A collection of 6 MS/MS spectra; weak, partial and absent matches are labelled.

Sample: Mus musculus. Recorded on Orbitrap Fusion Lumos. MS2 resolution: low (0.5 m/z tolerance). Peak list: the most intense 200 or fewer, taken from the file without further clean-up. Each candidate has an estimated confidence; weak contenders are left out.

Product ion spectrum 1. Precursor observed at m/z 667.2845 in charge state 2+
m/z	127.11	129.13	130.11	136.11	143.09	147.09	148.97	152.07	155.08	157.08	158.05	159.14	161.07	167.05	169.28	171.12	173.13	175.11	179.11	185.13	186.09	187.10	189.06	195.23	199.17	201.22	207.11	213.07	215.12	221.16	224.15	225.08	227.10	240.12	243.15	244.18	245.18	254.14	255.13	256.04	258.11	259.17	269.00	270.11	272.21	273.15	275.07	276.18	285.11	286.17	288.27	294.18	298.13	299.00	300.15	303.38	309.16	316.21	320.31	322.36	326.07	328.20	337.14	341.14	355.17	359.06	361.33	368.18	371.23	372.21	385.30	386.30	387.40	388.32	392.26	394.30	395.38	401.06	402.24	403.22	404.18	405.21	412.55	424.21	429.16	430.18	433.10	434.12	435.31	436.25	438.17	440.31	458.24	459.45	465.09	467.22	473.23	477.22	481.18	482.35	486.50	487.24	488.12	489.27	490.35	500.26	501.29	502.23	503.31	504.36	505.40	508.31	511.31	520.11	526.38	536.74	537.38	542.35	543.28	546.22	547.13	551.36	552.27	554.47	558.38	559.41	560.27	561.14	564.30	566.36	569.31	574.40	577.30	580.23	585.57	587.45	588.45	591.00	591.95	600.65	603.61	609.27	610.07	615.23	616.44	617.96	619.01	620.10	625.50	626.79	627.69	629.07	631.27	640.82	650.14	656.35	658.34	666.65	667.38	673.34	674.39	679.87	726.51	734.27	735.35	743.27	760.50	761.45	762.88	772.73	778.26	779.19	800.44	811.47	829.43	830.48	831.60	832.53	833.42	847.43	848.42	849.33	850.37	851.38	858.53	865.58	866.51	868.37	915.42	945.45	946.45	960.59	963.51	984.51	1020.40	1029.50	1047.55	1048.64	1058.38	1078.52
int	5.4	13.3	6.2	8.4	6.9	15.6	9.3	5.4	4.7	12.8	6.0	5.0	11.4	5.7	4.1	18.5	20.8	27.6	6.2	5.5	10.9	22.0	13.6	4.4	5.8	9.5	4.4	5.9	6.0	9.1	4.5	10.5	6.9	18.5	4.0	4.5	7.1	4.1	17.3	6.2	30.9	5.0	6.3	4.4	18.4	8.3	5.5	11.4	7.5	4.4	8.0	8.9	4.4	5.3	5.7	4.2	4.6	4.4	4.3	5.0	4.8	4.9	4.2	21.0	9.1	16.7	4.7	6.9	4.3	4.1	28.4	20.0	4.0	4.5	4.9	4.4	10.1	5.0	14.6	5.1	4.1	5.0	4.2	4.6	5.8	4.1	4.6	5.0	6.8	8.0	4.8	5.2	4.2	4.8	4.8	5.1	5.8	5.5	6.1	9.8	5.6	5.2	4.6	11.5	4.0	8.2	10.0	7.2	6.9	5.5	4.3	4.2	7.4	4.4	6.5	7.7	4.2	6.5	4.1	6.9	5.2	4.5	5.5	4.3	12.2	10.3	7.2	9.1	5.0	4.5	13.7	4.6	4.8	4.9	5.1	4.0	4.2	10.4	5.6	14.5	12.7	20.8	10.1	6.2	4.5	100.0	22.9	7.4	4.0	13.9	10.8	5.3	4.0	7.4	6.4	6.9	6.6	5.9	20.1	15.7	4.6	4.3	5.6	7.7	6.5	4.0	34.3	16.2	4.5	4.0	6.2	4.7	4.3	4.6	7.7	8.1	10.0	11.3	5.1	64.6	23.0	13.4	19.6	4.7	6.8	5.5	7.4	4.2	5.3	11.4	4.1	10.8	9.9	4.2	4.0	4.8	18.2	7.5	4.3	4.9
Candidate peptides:
1. TSSLSSDS[Phospho]SNLR, 0.65
2. TSSLSSDSS[Phospho]NLR, 0.35
Protein match: Dysbindin domain-containing protein 2 (Dbndd2, Q9CRD4) | Observed mass: 1332.554 Da
What each peak is (first sequence):
157.08 y1-H2O
161.07 a2
171.12 b2-H2O
175.11 y1
189.06 b2
258.11 b3-H2O
276.18 b3
288.27 y2
371.23 b4-H2O
385.30 y3-NH3
402.24 y3
403.22 y3 iso1
458.24 b5-H2O
489.27 y4
490.35 y4 iso1
558.38 y5-H3PO4
617.96 p-H3PO4^2
656.35 y5
673.34 y6-H3PO4
674.39 y6-H3PO4 iso1
760.50 y7-H3PO4
761.45 y7-H3PO4 iso1
847.43 y8-H3PO4
848.42 y8-H3PO4 iso1
945.45 y8
946.45 y8 iso1
960.59 y9-H3PO4
1047.55 y10-H3PO4
1048.64 y10-H3PO4 iso1

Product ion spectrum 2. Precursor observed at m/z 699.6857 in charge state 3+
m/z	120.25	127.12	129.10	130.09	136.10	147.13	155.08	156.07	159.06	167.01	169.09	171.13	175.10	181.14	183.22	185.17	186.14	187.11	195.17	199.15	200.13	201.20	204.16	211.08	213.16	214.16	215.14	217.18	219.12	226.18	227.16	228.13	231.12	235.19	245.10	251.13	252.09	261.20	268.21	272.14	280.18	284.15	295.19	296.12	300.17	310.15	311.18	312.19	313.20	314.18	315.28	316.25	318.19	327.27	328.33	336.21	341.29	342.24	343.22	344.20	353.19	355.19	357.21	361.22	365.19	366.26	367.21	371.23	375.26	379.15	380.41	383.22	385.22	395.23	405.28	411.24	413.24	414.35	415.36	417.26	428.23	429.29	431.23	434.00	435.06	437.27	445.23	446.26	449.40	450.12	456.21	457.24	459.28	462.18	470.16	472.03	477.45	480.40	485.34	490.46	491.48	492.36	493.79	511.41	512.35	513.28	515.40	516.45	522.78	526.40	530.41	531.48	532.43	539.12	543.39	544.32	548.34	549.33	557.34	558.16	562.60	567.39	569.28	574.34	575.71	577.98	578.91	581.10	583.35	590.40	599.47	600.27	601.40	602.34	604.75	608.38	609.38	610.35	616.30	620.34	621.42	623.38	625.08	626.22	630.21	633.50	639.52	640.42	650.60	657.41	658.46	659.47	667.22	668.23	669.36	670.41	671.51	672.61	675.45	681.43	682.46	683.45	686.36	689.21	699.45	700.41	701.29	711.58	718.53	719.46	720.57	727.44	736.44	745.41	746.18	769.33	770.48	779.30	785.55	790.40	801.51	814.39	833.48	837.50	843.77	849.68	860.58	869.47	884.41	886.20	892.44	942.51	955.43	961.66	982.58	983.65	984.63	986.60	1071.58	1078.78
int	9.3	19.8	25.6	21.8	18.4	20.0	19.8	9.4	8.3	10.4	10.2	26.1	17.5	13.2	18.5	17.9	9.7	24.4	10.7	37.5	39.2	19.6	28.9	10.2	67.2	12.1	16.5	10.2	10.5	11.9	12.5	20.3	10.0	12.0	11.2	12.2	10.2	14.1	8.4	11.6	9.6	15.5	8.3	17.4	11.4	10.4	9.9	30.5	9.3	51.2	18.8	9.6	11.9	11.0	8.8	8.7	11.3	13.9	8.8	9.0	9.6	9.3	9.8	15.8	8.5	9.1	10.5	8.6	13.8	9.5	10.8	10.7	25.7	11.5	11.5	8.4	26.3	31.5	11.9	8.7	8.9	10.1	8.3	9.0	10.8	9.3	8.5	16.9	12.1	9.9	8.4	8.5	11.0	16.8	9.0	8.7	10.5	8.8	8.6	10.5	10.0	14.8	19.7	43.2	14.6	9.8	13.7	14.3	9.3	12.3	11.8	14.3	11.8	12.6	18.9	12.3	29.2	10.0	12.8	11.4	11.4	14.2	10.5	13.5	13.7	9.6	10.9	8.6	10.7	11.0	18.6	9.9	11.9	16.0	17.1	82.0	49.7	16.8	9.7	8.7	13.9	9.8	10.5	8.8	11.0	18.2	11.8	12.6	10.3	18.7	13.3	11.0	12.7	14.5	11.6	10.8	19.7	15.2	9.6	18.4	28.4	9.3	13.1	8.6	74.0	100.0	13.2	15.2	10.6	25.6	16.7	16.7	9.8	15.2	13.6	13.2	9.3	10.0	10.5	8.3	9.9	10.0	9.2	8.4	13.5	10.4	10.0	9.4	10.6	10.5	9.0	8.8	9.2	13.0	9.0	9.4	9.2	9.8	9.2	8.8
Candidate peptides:
1. TPDVFSSS[Phospho]PLHLQPPPLGK, 0.90
2. TPDVFS[Phospho]SSPLHLQPPPLGK, 0.05
Precursor error: +0.4 ppm | Protein match: Son of sevenless homolog 1 (Sos1, Q62245) | Observed mass: 2096.035 Da | Order not fixed by the main ion series: T1-P2, F5-S7, S8-L10, H11-L12, P16-L17
What each peak is (first sequence):
129.10 y1-H2O
147.13 y1
171.13 a2
181.14 b2-H2O
199.15 b2
204.16 y2
314.18 b3
395.23 b4-H2O
413.24 b4
414.35 y4
415.36 y4 iso1
493.79 y9^2
511.41 y5
512.35 y5 iso1
608.38 y6
682.46 y12^2
719.46 y7-NH3
736.44 y7
986.60 y9

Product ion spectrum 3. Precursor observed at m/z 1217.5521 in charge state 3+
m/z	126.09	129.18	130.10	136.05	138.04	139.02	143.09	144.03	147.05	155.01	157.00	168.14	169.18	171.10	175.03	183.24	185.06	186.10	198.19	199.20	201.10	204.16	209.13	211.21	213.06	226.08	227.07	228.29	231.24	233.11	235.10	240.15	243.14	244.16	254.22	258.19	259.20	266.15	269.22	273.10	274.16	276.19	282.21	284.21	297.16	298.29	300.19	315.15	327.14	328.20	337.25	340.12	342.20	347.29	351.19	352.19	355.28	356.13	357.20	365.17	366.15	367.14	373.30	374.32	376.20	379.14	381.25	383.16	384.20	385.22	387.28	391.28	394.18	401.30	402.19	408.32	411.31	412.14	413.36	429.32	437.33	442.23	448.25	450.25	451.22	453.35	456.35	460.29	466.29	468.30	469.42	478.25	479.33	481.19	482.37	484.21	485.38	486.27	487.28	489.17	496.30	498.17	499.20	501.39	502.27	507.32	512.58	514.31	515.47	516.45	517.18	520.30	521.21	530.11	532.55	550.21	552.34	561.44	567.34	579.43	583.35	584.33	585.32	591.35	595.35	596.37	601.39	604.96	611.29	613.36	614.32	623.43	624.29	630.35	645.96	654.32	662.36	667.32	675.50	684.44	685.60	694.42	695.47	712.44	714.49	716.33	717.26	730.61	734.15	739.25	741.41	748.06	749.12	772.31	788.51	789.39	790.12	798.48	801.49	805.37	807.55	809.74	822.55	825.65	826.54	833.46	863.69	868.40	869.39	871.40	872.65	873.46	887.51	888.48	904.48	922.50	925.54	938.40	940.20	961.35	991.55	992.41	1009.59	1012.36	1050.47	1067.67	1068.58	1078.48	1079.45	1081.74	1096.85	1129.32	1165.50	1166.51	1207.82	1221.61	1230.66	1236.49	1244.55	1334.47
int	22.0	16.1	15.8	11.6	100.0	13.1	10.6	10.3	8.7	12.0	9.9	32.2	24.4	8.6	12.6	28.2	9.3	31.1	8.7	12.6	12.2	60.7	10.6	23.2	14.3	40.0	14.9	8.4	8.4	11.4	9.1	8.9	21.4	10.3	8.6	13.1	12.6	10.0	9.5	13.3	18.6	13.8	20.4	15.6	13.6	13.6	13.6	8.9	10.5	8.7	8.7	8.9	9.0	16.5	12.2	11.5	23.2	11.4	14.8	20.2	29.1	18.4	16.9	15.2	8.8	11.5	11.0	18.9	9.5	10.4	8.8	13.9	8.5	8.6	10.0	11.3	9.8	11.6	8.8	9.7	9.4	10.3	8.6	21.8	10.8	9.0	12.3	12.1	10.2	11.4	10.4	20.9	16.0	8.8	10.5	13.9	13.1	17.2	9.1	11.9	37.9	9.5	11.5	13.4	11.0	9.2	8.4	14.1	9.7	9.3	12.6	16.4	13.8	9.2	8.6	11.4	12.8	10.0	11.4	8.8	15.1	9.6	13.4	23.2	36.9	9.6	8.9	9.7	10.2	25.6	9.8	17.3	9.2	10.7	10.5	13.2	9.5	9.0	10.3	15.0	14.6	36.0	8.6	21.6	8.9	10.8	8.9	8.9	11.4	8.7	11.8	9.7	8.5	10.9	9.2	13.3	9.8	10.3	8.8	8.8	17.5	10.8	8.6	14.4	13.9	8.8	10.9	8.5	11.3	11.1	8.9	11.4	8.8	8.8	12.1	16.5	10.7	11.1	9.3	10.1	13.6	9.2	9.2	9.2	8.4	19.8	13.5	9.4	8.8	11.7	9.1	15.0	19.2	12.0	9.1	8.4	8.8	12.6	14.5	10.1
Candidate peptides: no reliable match
Observed mass: 3649.634 Da

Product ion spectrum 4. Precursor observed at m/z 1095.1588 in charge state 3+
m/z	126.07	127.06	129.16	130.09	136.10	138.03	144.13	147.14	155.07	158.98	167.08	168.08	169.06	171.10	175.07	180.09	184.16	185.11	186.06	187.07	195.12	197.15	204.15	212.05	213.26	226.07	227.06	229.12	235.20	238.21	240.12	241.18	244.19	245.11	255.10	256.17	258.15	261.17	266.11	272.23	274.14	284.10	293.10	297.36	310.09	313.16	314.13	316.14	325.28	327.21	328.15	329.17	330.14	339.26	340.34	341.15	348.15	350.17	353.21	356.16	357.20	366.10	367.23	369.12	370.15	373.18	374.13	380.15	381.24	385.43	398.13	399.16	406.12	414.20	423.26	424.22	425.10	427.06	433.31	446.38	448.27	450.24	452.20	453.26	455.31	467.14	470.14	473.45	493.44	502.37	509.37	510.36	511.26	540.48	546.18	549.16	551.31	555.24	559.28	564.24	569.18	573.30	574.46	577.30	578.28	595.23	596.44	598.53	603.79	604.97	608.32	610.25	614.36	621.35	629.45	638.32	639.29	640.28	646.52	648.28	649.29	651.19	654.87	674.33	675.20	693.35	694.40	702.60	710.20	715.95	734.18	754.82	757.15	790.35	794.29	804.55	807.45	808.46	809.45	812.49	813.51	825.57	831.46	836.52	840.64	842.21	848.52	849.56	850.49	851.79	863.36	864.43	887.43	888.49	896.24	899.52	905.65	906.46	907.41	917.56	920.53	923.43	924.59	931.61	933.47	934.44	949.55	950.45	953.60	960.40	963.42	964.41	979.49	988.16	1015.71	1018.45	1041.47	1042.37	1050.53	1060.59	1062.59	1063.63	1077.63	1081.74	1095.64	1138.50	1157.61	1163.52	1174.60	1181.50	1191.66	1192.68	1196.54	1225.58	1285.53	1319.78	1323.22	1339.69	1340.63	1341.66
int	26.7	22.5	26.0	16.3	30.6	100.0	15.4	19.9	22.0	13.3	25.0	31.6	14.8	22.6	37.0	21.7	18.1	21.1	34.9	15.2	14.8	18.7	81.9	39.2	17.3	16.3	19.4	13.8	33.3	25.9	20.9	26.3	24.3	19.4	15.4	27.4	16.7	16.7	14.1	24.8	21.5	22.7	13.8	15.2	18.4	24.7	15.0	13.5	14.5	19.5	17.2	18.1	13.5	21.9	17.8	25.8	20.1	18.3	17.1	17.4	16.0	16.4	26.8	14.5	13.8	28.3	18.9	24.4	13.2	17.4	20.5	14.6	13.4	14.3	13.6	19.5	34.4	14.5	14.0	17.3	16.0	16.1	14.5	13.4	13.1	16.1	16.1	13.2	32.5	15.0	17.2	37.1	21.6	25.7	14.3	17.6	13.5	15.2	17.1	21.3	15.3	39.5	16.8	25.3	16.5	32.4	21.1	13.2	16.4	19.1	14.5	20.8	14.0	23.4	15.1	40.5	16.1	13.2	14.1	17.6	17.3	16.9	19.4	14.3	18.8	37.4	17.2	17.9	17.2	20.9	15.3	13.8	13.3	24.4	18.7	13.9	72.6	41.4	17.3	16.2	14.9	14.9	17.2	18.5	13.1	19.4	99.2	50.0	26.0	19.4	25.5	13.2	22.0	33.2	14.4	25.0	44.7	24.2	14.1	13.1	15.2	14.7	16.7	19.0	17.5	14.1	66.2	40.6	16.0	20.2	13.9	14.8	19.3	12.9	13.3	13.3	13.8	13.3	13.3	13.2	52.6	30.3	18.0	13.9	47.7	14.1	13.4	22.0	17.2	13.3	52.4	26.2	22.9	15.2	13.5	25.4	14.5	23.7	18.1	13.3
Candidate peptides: no confident match
Observed mass: 3282.455 Da

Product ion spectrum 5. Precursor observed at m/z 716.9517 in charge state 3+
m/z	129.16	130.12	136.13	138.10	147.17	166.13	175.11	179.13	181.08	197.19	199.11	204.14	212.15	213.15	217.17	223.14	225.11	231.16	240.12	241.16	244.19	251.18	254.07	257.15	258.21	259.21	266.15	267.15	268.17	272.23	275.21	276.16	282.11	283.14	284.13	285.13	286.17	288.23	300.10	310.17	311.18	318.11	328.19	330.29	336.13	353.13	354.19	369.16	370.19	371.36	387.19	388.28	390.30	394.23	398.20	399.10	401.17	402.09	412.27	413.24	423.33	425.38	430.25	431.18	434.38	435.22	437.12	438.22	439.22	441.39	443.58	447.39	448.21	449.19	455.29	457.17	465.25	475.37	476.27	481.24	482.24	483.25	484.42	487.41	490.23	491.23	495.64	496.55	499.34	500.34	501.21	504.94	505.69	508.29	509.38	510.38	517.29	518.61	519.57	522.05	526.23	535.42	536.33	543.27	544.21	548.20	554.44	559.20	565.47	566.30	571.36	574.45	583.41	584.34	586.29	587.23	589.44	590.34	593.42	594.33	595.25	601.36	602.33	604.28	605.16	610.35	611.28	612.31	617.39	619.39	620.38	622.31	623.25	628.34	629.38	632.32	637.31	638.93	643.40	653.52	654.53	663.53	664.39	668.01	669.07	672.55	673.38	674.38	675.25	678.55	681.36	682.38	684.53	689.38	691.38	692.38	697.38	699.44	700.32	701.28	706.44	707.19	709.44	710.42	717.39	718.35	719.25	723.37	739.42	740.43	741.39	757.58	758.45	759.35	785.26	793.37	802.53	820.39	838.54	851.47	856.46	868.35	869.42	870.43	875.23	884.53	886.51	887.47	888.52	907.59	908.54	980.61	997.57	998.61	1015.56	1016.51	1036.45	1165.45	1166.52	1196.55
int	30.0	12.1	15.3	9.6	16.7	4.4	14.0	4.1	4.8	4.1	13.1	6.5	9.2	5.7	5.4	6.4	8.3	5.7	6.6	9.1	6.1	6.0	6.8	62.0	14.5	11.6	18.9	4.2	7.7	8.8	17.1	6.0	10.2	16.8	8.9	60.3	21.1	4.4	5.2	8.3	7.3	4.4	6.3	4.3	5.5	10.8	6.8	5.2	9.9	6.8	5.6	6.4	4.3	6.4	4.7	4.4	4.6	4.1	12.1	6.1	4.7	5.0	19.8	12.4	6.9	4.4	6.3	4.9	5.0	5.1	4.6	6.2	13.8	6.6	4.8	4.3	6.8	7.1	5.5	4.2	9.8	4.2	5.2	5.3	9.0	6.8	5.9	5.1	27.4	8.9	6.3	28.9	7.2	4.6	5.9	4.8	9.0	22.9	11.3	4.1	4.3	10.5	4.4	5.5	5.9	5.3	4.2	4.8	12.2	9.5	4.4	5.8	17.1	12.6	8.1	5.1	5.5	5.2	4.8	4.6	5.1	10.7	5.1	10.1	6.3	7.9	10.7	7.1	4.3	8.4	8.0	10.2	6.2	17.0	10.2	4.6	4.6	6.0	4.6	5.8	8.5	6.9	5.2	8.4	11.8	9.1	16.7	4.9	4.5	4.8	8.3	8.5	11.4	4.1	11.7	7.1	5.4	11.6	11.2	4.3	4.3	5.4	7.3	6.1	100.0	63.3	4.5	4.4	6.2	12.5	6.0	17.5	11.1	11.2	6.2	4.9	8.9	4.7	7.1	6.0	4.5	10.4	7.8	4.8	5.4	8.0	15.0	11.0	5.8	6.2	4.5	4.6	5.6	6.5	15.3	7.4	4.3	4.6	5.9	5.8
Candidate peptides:
1. HFYSSSES[Phospho]EEEEESHKK, 0.95
Precursor error: +0.5 ppm | Protein match: SH3-containing GRB2-like protein 3-interacting protein 1 (Sgip1, Q8VD37) | Observed mass: 2147.833 Da | Order not fixed by the main ion series: H1-F2, S6-E9
What each peak is:
129.16 y1-H2O
136.13 immonium Y
147.17 y1
257.15 a2
275.21 y2
285.13 b2
412.27 y3
430.25 b3-H2O
448.21 b3
499.34 y4
500.34 y4 iso1
508.29 y8^2
517.29 b4-H2O
518.61 b9-H3PO4^2
583.41 b10-H3PO4^2
604.28 b5-H2O
610.35 y5-H2O
622.31 b5
628.34 y5
632.32 b10^2
739.42 y6-H2O
740.43 y6-NH3
741.39 y6-NH3 iso1
851.47 y14^2
886.51 y7
887.47 y7 iso1
1015.56 y8
1016.51 y8 iso1
1036.45 b9-H3PO4
1165.45 b10-H3PO4

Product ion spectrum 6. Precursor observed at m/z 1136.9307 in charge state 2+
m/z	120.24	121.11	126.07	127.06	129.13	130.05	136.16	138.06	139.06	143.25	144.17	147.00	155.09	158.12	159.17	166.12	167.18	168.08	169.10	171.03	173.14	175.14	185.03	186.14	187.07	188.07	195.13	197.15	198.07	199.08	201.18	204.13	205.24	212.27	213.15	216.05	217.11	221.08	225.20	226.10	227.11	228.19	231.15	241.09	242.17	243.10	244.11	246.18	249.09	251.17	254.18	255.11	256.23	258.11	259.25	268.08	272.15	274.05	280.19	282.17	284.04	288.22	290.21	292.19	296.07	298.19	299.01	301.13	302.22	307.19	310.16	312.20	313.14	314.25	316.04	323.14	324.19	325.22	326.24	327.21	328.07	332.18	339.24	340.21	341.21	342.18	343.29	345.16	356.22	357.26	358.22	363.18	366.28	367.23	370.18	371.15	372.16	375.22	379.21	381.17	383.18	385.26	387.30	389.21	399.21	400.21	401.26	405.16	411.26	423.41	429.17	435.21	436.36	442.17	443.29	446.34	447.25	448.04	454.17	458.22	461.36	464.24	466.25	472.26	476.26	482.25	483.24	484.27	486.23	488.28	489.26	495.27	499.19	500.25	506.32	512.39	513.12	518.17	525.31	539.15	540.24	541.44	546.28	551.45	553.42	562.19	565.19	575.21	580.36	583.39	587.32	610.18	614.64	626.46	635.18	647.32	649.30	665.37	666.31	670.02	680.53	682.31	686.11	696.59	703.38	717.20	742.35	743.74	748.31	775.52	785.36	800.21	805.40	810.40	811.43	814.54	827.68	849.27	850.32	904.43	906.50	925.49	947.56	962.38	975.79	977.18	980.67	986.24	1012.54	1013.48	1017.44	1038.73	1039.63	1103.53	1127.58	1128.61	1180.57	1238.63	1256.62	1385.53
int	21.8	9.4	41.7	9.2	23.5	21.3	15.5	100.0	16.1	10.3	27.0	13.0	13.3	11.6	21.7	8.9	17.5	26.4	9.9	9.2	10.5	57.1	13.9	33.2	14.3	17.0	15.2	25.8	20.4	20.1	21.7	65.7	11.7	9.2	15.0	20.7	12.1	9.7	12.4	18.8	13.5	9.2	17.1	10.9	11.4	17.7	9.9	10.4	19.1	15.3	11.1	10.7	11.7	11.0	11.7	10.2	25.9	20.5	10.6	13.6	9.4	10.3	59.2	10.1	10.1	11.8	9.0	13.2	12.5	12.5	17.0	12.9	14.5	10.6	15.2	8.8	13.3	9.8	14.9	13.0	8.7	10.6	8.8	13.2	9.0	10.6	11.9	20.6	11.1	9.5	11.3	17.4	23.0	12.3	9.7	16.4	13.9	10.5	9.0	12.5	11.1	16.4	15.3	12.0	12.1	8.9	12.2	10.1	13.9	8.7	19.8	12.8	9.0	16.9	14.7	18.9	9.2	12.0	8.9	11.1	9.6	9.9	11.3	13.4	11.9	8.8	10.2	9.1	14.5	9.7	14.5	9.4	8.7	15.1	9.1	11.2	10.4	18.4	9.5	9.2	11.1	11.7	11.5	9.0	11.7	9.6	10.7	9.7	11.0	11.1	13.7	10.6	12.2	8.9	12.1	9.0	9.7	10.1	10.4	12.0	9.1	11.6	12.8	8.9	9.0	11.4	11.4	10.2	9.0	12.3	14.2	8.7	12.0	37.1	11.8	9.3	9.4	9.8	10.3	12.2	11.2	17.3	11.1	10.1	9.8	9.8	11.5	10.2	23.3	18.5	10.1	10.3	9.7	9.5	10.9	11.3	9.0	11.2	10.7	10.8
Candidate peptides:
1. NTFTAWS[Phospho]EEDSDYEIDDR, 0.60
2. NTFT[Phospho]AWSEEDSDYEIDDR, 0.15
3. NTFTAWSEEDS[Phospho]DYEIDDR, 0.10
Protein match: La-related protein 1 (Larp1, Q6ZQ58) | Observed mass: 2271.847 Da
What each peak is (first sequence):
136.16 immonium Y
159.17 immonium W
175.14 y1
188.07 a2
216.05 b2
290.21 y2
345.16 b3-H2O
363.18 b3
405.16 y3
464.24 b4
518.17 b5-NH3 or y4
647.32 y5
703.38 b6-H2O
810.40 y6
811.43 y6 iso1
925.49 y7
1012.54 y8
1013.48 y8 iso1
1017.44 b8
1127.58 y9
1256.62 y10
1385.53 y11